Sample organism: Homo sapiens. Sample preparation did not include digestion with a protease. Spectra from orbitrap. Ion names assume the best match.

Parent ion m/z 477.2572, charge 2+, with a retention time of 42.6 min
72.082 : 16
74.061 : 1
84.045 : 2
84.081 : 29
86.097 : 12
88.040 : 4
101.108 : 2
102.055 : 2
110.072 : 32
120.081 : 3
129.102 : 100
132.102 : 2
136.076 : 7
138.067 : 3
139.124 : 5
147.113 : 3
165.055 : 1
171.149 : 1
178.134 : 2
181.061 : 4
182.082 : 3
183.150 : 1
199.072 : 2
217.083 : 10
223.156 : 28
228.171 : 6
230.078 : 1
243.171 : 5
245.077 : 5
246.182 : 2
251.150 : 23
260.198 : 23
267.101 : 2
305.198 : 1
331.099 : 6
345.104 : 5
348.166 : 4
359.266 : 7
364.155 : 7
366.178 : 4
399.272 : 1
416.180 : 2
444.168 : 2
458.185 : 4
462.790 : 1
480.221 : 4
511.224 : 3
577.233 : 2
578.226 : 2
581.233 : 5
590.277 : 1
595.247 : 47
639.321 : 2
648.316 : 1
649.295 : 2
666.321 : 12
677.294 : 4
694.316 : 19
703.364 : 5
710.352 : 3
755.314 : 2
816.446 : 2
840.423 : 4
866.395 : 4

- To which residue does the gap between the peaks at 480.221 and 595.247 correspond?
  The separation is 115.026, consistent with aspartate (D) at residue mass 115.027.

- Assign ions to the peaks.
  132.10 y1, 260.20 y2, 359.27 y3, 703.36 y6, 816.45 y7, 251.15 b2, 366.18 b3, 480.22 b4, 595.25 b5, 694.32 b6, 243.17 y2-NH3, 348.17 b3-H2O, 577.23 b5-H2O, 578.23 b5-NH3, 677.29 b6-NH3, 223.16 a2, 666.32 a6, 228.17 VK internal, 230.08 DN internal, 345.10 DND internal, 72.08 immonium V, 84.08 immonium K-NH3, 86.10 immonium L/I, 88.04 immonium D, 101.11 immonium K, 110.07 immonium H

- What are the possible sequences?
  - HIDNDVKL | 99%

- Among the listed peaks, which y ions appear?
  y1, y2, y3, y6 and y7.